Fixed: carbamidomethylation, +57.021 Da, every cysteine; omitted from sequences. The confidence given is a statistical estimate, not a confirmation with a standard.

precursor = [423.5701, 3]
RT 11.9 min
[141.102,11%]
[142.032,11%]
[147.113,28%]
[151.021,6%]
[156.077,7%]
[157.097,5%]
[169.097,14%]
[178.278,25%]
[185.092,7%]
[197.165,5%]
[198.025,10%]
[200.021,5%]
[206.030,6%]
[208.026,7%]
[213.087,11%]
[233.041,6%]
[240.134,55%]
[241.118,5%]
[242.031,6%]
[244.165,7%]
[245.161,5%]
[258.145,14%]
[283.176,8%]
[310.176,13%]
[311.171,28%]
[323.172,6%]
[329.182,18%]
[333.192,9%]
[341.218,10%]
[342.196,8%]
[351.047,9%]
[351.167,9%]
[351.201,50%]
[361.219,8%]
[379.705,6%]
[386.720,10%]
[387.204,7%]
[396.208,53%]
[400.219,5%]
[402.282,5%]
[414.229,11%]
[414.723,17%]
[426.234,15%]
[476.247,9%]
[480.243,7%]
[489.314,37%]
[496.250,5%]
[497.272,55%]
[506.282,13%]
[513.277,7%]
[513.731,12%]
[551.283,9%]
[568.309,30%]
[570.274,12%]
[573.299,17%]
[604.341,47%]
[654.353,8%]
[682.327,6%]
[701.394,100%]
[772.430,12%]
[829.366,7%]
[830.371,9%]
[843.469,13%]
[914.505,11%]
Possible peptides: {"KEPAAAPDSVRK": "near certain"}
Chemical formula: C54H93N17O18
Error: +0.0 ppm
Matched intensity: 60%
Bonds covered: 9 of 11
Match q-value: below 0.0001
Neutral mass: 1267.688 Da
Order taken from the database: K1-E2, V10-R11
Peaks accounted for:
[141.102,11%] <none>
[142.032,11%] <none>
[147.113,28%] <y1>
[151.021,6%] <none>
[156.077,7%] <none>
[157.097,5%] <none>
[169.097,14%] <b3-H2O^2>
[178.278,25%] <none>
[185.092,7%] <internal PD-CO>
[197.165,5%] <none>
[198.025,10%] <none>
[200.021,5%] <none>
[206.030,6%] <none>
[208.026,7%] <none>
[213.087,11%] <internal PD>
[233.041,6%] <none>
[240.134,55%] <b2-H2O>
[241.118,5%] <b2-NH3>
[242.031,6%] <none>
[244.165,7%] <none>
[245.161,5%] <y4^2>
[258.145,14%] <b2>
[283.176,8%] <none>
[310.176,13%] <none>
[311.171,28%] <internal PAAA>
[323.172,6%] <none>
[329.182,18%] <none>
[333.192,9%] <none>
[341.218,10%] <none>
[342.196,8%] <y6-H2O^2>
[351.047,9%] <none>
[351.167,9%] <none>
[351.201,50%] <y6^2>
[361.219,8%] <none>
[379.705,6%] <none>
[386.720,10%] <y7^2>
[387.204,7%] <none>
[396.208,53%] <none>
[400.219,5%] <none>
[402.282,5%] <y3>
[414.229,11%] <none>
[414.723,17%] <none>
[426.234,15%] <b4>
[476.247,9%] <none>
[480.243,7%] <b5-NH3>
[489.314,37%] <y4>
[496.250,5%] <none>
[497.272,55%] <b5>
[506.282,13%] <y10^2>
[513.277,7%] <none>
[513.731,12%] <none>
[551.283,9%] <b6-NH3>
[568.309,30%] <b6>
[570.274,12%] <none>
[573.299,17%] <none>
[604.341,47%] <y5>
[654.353,8%] <none>
[682.327,6%] <none>
[701.394,100%] <y6>
[772.430,12%] <y7>
[829.366,7%] <none>
[830.371,9%] <none>
[843.469,13%] <y8>
[914.505,11%] <y9>

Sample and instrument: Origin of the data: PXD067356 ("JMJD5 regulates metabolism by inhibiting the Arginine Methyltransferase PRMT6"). The study's record names Homo sapiens and Mus musculus. Protein cleavage by trypsin. Mass spectrometer: Orbitrap Fusion Lumos. Fragmentation method: HCD.